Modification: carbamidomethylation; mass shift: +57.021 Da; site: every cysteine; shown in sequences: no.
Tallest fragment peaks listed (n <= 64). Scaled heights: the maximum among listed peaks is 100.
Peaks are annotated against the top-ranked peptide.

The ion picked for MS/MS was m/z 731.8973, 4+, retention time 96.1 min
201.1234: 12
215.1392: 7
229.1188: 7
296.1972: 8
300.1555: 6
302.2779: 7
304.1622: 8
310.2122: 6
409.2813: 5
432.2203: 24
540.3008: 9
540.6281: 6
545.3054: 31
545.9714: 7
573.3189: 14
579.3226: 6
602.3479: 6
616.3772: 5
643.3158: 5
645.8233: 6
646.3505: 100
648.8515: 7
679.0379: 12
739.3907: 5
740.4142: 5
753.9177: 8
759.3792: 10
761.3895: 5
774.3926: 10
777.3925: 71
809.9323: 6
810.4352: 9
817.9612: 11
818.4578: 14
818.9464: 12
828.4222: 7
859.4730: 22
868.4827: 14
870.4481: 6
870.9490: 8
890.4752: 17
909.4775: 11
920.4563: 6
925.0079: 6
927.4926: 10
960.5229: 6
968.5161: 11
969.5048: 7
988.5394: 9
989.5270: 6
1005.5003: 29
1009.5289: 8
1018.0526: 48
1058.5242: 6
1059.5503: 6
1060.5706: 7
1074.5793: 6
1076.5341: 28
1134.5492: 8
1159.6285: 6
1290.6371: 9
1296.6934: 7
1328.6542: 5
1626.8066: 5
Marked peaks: 304.1622 y2; 432.2203 y3; 545.3054 y4; 646.3505 y5; 777.3925 y6; 890.4752 y7; 1005.5003 y8; 1076.5341 y9; 296.1972 b3; 409.2813 b4; 1159.6285 b11; 1296.6934 b12; 648.8515 b12 2+; 753.9177 b14 2+; 817.9612 b15 2+; 868.4827 b16 2+; 579.3226 b16 3+; 925.0079 b17 2+; 960.5229 b18 2+; 1018.0526 b19 2+; 679.0379 b19 3+; 1074.5793 b20 2+; 759.3792 y6-H2O; 1058.5242 y9-H2O; 859.4730 b16-H2O 2+; 1009.5289 b19-NH3 2+; 201.1234 internal-LS; 215.1392 internal-TL; 229.1188 internal-DL; 300.1555 internal-LAD; 310.2122 internal-PVI; 818.4578 b15 2+ M+1
Best hit: VPVINALSDLHHPLQTLADLMTIQER - 0.99
Formula: C129H214N36O39S; Error: +0.4 ppm; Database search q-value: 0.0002; From protein: ornithine carbamoyltransferase (OTC, D8LLH5); Location: 133-158; Organism: Ectocarpus siliculosus; Order taken from the database: V1-V3, N5-H11, P13-L14, E25-R26

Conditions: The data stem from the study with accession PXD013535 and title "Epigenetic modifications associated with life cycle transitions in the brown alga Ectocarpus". The sample was sourced from Ectocarpus siliculosus. Conditions of this sample: strain: Ec32; material: histones from isolated nuclei; extract: acid-extracted histones, SDS-PAGE gel band, protease digest. The proteins were cleaved with trypsin. MS/MS on Q Exactive HF-X, fragmentation by HCD.